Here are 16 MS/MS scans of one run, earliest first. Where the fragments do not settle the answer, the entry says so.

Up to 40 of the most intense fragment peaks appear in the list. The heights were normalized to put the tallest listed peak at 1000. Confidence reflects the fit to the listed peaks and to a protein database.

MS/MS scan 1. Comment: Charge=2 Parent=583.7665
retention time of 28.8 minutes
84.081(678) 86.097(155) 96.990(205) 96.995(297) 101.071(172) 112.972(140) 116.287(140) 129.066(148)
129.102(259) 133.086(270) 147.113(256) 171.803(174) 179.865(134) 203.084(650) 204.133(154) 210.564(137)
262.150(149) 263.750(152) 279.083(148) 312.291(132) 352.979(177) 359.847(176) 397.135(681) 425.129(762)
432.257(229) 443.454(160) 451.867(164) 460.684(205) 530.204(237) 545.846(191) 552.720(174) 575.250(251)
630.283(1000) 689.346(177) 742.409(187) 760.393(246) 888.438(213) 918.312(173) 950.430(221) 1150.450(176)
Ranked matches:
#1 M(+15.99)MQAQEAVSR, probability 0.60
#2 MM(+15.99)QAQEAVSR, probability 0.30
Positional isomers that this scan does not fully resolve.
Neutral mass: 1165.518 Da
Interpreted peaks under the best match: 101.071 = immonium Q | 262.150 = y2 | 279.083 = b2 | 432.257 = y4 | 575.250 = parent-NH3(2+) | 689.346 = y6 | 760.393 = y7

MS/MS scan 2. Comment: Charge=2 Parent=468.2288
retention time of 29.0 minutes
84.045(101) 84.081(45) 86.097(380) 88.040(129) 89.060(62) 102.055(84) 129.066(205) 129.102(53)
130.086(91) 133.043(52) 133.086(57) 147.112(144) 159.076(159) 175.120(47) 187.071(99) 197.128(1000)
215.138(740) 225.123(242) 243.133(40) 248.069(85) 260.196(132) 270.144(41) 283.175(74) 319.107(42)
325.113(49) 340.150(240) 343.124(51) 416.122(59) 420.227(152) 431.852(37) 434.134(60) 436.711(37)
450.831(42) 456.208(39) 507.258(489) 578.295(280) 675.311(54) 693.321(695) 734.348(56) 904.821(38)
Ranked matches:
#1 EIDASC(+57.02)IK, probability 0.65
#2 ELDASC(+57.02)IK, probability 0.30
I/L variants: identical fragment masses.
Neutral mass: 934.443 Da
Interpreted peaks under the best match: 84.045 = immonium E-H2O | 84.081 = immonium K-NH3 | 86.097 = immonium L/I | 88.040 = immonium D | 102.055 = a1 | 129.102 = y1-H2O | 130.086 = y1-NH3 | 133.043 = immonium C(cam) | 147.112 = y1 | 159.076 = AS internal | 187.071 = DA internal | 215.138 = a2 | 225.123 = b2-H2O | 243.133 = b2 | 248.069 = SC(+57.02) internal | 260.196 = y2 | 319.107 = ASC(+57.02) internal | 340.150 = b3-H2O | 420.227 = y3 | 434.134 = DASC(+57.02) internal | 507.258 = y4 | 578.295 = y5 | 675.311 = y6-H2O | 693.321 = y6

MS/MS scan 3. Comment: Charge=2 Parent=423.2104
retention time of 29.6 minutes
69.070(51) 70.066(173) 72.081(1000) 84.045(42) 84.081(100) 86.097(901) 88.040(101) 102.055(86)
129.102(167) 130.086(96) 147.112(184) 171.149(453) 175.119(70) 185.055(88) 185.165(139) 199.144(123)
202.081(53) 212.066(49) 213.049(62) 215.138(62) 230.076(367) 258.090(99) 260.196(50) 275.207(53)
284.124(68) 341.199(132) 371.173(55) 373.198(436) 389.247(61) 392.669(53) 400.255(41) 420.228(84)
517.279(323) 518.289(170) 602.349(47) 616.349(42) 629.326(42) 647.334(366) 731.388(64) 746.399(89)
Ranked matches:
#1 DNVPC(+57.02)LK, probability 0.99
Matched intensity: 59%
Neutral mass: 844.406 Da
Interpreted peaks: 70.066 = immonium P | 72.081 = immonium V | 84.081 = immonium K-NH3 | 86.097 = immonium L/I | 88.040 = a1 | 129.102 = y1-H2O | 130.086 = y1-NH3 | 147.112 = y1 | 202.081 = a2 | 212.066 = b2-H2O | 213.049 = b2-NH3 | 230.076 = b2 | 258.090 = PC(+57.02) internal | 260.196 = y2 | 371.173 = PC(+57.02)L internal | 420.228 = y3 | 517.279 = y4 | 616.349 = y5

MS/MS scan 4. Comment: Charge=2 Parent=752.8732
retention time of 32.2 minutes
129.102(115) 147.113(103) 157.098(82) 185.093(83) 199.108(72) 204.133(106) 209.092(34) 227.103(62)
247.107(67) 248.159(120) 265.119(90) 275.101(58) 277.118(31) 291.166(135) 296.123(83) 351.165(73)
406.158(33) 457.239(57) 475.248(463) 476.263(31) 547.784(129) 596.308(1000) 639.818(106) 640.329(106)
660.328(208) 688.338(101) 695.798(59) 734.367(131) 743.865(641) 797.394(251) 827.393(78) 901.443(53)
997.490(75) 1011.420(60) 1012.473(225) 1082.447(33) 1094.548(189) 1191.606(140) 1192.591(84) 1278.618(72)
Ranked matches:
#1 EPSPPSIHGQPSSGK, probability 0.99
Matched intensity: 79%
Neutral mass: 1503.732 Da
Interpreted peaks: 129.102 = y1-H2O | 147.113 = y1 | 157.098 = PS-CO internal | 185.093 = PS internal | 199.108 = a2 | 204.133 = y2 | 209.092 = b2-H2O | 227.103 = b2 | 291.166 = y3 | 296.123 = b3-H2O | 457.239 = y5-H2O | 475.248 = y5 | 547.784 = y11(2+) | 596.308 = y12(2+) | 639.818 = y13(2+) | 660.328 = y7 | 743.865 = parent-H2O(2+) | 797.394 = y8 | 827.393 = b8-H2O | 997.490 = y10 | 1012.473 = b10-H2O | 1094.548 = y11 | 1191.606 = y12

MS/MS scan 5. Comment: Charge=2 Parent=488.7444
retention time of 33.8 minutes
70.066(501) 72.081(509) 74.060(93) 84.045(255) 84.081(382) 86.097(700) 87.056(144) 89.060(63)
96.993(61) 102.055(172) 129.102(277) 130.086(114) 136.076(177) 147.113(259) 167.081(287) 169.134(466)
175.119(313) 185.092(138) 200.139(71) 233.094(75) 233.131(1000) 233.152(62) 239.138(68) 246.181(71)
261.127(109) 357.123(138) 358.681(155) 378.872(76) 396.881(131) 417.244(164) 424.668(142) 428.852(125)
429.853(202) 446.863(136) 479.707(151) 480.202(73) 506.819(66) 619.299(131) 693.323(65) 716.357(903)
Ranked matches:
#1 M(+15.99)IPSDLER, probability 0.95
Matched intensity: 53%
Neutral mass: 975.474 Da
Interpreted peaks: 70.066 = immonium P | 84.045 = immonium E-H2O | 86.097 = immonium L/I | 102.055 = immonium E | 167.081 = PS-H2O internal | 175.119 = y1 | 185.092 = PS internal | 233.131 = a2 | 261.127 = b2 | 358.681 = y6(2+) | 417.244 = y3 | 619.299 = y5 | 716.357 = y6

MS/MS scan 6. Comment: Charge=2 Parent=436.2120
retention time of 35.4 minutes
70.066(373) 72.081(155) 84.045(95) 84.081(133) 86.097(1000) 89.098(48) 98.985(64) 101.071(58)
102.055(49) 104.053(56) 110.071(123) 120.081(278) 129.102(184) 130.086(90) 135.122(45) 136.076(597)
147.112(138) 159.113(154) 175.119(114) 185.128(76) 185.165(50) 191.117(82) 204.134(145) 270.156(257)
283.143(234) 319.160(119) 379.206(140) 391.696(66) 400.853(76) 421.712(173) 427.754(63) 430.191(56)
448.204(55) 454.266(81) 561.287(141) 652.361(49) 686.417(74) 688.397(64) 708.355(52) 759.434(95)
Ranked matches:
#1 YFIEDGK, probability 0.99
Matched intensity: 57%
Neutral mass: 870.409 Da
Interpreted peaks: 84.045 = immonium E-H2O | 84.081 = immonium K-NH3 | 86.097 = immonium L/I | 102.055 = immonium E | 120.081 = immonium F | 129.102 = y1-H2O | 130.086 = y1-NH3 | 136.076 = immonium Y | 147.112 = y1 | 204.134 = y2 | 283.143 = a2 | 319.160 = y3 | 430.191 = y4-H2O | 448.204 = y4 | 561.287 = y5 | 708.355 = y6

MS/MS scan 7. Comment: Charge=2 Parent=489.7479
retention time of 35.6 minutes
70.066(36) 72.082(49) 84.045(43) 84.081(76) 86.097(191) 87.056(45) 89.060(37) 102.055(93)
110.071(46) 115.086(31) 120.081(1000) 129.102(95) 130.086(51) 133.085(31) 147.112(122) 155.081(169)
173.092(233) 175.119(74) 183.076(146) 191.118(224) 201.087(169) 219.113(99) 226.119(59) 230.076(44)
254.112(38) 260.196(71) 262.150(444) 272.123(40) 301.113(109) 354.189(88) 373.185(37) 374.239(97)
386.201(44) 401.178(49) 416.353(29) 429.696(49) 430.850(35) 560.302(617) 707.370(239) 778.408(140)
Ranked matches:
#1 EAAFADNLK, probability 0.99
Matched intensity: 78%
Neutral mass: 977.481 Da
Interpreted peaks: 84.045 = immonium E-H2O | 84.081 = immonium K-NH3 | 86.097 = immonium L/I | 87.056 = immonium N | 102.055 = a1 | 120.081 = immonium F | 129.102 = y1-H2O | 130.086 = y1-NH3 | 147.112 = y1 | 173.092 = a2 | 183.076 = b2-H2O | 191.118 = AF-CO internal | 201.087 = b2 | 219.113 = AF internal | 230.076 = DN internal | 254.112 = b3-H2O | 260.196 = y2 | 272.123 = b3 | 301.113 = ADN internal | 354.189 = y6(2+) | 374.239 = y3 | 401.178 = b4-H2O | 560.302 = y5 | 707.370 = y6 | 778.408 = y7

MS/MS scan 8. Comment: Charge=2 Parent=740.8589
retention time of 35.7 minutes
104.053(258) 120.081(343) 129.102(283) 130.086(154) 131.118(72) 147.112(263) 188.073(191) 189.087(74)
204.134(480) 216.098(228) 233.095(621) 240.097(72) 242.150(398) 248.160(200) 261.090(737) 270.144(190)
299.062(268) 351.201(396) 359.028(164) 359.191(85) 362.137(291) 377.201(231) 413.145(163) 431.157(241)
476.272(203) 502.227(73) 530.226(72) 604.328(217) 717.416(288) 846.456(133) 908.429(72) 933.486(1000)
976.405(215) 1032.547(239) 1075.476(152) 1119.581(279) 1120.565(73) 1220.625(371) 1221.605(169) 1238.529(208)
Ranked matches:
#1 METSVSEIQVETK, probability 0.99
Matched intensity: 65%
Neutral mass: 1479.703 Da
Interpreted peaks: 104.053 = immonium M | 129.102 = y1-H2O | 130.086 = y1-NH3 | 147.112 = y1 | 189.087 = TS internal | 233.095 = a2 | 242.150 = IQ internal | 248.160 = y2 | 261.090 = b2 | 359.191 = y3-H2O | 362.137 = b3 | 377.201 = y3 | 431.157 = b4-H2O | 476.272 = y4 | 530.226 = b5-H2O | 604.328 = y5 | 717.416 = y6 | 846.456 = y7 | 933.486 = y8 | 1032.547 = y9 | 1119.581 = y10 | 1220.625 = y11

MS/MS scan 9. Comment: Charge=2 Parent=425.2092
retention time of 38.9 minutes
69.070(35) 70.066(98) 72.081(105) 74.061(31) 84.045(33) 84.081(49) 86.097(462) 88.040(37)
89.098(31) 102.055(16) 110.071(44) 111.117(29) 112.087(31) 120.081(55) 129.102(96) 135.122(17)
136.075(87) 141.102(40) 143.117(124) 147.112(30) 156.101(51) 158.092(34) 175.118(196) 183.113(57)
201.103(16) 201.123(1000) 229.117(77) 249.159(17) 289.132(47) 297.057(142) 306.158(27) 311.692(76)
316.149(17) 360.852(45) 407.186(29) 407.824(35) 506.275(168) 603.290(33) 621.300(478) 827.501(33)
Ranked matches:
#1 DIDSLMR, probability 0.90
Matched intensity: 65%
Neutral mass: 848.404 Da
Interpreted peaks: 86.097 = immonium L/I | 88.040 = a1 | 112.087 = immonium R-NH3 | 158.092 = y1-NH3 | 175.118 = y1 | 201.123 = a2 | 229.117 = b2 | 289.132 = y2-NH3 | 306.158 = y2 | 316.149 = a3 | 506.275 = y4 | 603.290 = y5-H2O | 621.300 = y5

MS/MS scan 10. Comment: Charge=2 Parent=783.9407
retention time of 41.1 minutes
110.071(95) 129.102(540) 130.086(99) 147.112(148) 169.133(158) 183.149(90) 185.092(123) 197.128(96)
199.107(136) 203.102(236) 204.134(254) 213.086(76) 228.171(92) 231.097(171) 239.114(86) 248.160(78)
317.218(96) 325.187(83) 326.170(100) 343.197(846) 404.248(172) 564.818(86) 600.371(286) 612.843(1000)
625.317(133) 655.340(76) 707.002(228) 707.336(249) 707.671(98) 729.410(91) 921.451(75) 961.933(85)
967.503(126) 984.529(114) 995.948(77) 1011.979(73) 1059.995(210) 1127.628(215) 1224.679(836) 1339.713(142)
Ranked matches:
#1 KVDPPTTVEPVSLGK, probability 0.99
Matched intensity: 76%
Neutral mass: 1565.867 Da
Interpreted peaks: 129.102 = y1-H2O | 130.086 = y1-NH3 | 147.112 = y1 | 169.133 = PV-CO internal | 185.092 = DP-CO internal | 197.128 = PV internal | 199.107 = PT internal | 203.102 = TT internal | 204.134 = y2 | 213.086 = DP internal | 228.171 = b2 | 317.218 = y3 | 325.187 = b3-H2O | 326.170 = b3-NH3 | 343.197 = b3 | 404.248 = y4 | 600.371 = y6 | 612.843 = y12(2+) | 625.317 = PPTTVE internal | 729.410 = y7 | 967.503 = b9 | 1127.628 = y11 | 1224.679 = y12 | 1339.713 = y13

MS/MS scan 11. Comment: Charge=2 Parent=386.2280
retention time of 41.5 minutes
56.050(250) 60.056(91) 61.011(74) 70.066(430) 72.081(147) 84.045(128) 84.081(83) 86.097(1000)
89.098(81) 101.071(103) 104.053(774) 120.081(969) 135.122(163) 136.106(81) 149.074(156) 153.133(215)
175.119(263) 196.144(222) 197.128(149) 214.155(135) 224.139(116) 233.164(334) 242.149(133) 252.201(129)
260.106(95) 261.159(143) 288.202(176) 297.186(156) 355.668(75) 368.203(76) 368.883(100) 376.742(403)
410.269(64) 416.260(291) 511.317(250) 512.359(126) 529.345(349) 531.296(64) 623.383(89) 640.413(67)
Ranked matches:
#1 VAAQVQR, probability 0.75
Neutral mass: 770.441 Da
Interpreted peaks: 72.081 = immonium V | 84.045 = immonium Q-NH3 | 101.071 = immonium Q | 175.119 = y1 | 214.155 = a3 | 224.139 = b3-H2O | 242.149 = b3

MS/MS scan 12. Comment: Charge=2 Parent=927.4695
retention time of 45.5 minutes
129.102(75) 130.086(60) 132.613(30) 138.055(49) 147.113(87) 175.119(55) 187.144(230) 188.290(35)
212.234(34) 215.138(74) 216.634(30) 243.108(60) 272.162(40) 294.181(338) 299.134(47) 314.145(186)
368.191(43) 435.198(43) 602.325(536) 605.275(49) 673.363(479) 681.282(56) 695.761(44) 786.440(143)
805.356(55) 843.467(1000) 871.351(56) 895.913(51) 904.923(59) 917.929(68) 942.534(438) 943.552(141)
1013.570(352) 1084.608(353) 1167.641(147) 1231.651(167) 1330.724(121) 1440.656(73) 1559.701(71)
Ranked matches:
#1 TIGSTYM(+15.99)AAVGLAPTAGTR, probability 0.99
Matched intensity: 67%
Neutral mass: 1852.924 Da
Interpreted peaks: 175.119 = y1 | 187.144 = a2 | 215.138 = b2 | 272.162 = b3 | 602.325 = y6 | 673.363 = y7 | 786.440 = y8 | 843.467 = y9 | 942.534 = y10 | 1013.570 = y11 | 1084.608 = y12 | 1167.641 = y13-CH4SO | 1231.651 = y13

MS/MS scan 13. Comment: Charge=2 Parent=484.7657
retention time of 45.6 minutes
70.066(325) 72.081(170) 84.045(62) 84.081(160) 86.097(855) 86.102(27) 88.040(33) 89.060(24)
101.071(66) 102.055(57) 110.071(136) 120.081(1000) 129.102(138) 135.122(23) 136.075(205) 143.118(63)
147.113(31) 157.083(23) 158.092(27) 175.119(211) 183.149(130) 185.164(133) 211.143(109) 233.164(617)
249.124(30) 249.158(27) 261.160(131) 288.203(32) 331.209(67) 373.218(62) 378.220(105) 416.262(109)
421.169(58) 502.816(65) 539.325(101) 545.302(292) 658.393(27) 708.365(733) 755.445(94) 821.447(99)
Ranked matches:
#1 FLYEQIR, probability 0.99
Matched intensity: 68%
Neutral mass: 967.517 Da
Interpreted peaks: 84.045 = immonium E-H2O | 86.097 = immonium L/I | 101.071 = immonium Q | 102.055 = immonium E | 120.081 = immonium F | 136.075 = immonium Y | 158.092 = y1-NH3 | 175.119 = y1 | 233.164 = a2 | 261.160 = b2 | 288.203 = y2 | 416.262 = y3 | 421.169 = YEQ internal | 545.302 = y4 | 708.365 = y5 | 821.447 = y6

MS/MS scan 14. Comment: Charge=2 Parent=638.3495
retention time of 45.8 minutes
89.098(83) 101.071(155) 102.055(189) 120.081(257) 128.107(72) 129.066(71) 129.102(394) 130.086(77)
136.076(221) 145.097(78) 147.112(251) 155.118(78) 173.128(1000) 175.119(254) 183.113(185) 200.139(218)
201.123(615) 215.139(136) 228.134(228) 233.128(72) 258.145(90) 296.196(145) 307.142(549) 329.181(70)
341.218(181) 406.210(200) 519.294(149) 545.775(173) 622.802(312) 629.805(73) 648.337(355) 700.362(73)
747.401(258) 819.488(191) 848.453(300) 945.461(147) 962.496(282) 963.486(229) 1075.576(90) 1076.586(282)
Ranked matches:
#1 LSLNTVELVC(+57.02)K, probability 0.99
Matched intensity: 65%
Neutral mass: 1274.684 Da
Interpreted peaks: 102.055 = immonium E | 129.102 = y1-H2O | 130.086 = y1-NH3 | 147.112 = y1 | 173.128 = a2 | 183.113 = b2-H2O | 200.139 = LN-CO internal | 201.123 = b2 | 228.134 = LN internal | 296.196 = b3-H2O | 307.142 = y2 | 329.181 = LNT internal | 406.210 = y3 | 519.294 = y4 | 648.337 = y5 | 747.401 = y6 | 848.453 = y7 | 945.461 = y8-NH3 | 962.496 = y8 | 1075.576 = y9

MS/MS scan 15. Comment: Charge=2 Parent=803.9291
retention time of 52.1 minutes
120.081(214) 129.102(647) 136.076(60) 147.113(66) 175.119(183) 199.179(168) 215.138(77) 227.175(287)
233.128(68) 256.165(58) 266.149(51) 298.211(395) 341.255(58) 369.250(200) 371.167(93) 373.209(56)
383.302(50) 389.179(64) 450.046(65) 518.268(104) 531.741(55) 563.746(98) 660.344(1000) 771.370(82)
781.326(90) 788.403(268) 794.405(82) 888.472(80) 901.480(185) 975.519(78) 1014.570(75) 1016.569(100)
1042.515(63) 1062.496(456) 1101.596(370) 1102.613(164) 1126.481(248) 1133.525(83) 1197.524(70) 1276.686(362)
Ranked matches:
#1 GFTTVSLLQPPQYR, probability 0.90
Matched intensity: 36%
Neutral mass: 1605.844 Da
Interpreted peaks: 120.081 = immonium F | 136.076 = immonium Y | 175.119 = y1 | 389.179 = b4-H2O | 660.344 = y5 | 771.370 = y6-NH3 | 788.403 = y6 | 901.480 = y7 | 1014.570 = y8 | 1101.596 = y9

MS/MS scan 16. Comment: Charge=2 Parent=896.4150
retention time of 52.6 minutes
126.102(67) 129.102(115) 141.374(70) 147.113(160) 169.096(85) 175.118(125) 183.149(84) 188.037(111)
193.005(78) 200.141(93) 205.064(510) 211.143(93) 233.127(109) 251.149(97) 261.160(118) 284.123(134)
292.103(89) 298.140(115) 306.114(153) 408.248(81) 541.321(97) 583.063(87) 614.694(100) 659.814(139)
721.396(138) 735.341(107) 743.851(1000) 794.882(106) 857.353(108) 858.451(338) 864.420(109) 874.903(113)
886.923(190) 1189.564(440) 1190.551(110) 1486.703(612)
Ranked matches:
#1 GM(+15.99)TPAEAEMHFLENAK, probability 0.90
Matched intensity: 66%
Neutral mass: 1790.815 Da
Interpreted peaks: 129.102 = y1-H2O | 147.113 = y1 | 169.096 = PA internal | 200.141 = y2-H2O | 205.064 = b2 | 261.160 = FL internal | 298.140 = PAE internal | 306.114 = b3 | 659.814 = y11(2+) | 721.396 = y6 | 735.341 = y13-NH3(2+) | 743.851 = y13(2+) | 858.451 = y7 | 1189.564 = y10 | 1486.703 = y13

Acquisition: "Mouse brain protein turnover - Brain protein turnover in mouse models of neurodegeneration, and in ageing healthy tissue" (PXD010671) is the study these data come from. Source species: Mus musculus. Experimental condition: medium: heavy lysine (13C6-lysine) diet. The protease used was trypsin. Fragment spectra were generated by HCD and measured on Q Exactive.